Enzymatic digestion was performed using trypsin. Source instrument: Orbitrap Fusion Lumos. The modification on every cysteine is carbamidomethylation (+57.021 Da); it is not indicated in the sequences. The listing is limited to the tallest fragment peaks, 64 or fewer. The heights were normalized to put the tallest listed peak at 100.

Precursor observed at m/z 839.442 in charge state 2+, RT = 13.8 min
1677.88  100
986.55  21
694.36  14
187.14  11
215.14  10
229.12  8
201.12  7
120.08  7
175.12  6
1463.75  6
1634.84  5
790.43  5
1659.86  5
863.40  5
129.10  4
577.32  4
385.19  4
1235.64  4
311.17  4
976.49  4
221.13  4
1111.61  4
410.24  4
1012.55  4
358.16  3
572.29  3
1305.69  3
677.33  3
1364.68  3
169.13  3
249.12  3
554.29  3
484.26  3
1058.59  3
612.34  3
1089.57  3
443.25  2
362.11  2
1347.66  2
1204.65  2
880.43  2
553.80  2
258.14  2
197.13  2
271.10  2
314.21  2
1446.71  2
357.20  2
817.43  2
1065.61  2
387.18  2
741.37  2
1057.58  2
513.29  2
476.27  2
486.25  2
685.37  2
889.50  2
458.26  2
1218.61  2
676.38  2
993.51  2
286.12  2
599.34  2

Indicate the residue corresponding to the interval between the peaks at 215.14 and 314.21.
Subtraction gives 99.07, which matches the residue mass of valine (V) (99.07).

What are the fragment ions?
175.12 y1
694.36 y5
880.43 y7
993.51 y8
553.80 y9++
1235.64 y10
1364.68 y11
1463.75 y12
215.14 b2
314.21 b3
443.25 b4
572.29 b5
685.37 b6
1347.66 b12
677.33 y5-NH3
863.40 y7-NH3
976.49 y8-NH3
1089.57 y9-NH3
1218.61 y10-NH3
1446.71 y12-NH3
197.13 b2-H2O
187.14 a2
1677.88 prec
358.16 int VEE
387.18 int LADS
120.08 imm(F)

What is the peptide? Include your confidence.
TIVEELLADSEFRR
How sure: very high, 99%

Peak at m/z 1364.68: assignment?
mz=1364.68; ion=y11; description=the last 11 residues (EELLADSEFRR), charge 1+

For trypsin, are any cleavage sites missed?
The sequence shows 1: after R13.